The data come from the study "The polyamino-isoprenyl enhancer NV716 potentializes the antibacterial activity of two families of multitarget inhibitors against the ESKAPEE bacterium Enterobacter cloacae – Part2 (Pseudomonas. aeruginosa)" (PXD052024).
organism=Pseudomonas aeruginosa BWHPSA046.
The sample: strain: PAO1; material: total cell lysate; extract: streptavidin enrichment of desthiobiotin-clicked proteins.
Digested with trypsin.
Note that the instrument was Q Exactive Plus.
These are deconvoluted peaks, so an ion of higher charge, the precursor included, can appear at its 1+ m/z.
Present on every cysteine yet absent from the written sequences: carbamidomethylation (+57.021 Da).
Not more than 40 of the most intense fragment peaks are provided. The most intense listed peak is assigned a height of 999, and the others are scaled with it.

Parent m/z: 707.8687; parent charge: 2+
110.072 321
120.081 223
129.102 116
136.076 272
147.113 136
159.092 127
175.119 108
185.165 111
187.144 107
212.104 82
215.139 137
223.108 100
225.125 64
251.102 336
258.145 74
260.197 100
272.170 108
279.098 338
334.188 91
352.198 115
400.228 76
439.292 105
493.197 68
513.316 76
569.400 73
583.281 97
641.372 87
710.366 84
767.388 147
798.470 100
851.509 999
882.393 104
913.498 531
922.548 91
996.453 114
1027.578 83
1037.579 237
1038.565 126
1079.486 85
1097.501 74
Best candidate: DYVDAPLGAIQPR (prob. 99%)
Chemical formula: C63H99N17O20 | Error: -1.7 ppm | Backbone bonds with an ion: 9 of 12 | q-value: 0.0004 | Neutral mass: 1413.723 Da | Order not fixed by the main ion series: D1-Y2, P6-L7, G8-A9
Peak labels: 136.076 is immonium Y, 175.119 is y1, 251.102 is a2, 272.170 is y2, 279.098 is b2, 400.228 is y3, 493.197 is b4, 513.316 is y4, 641.372 is y6, 851.509 is y8, 922.548 is y9, 1037.579 is y10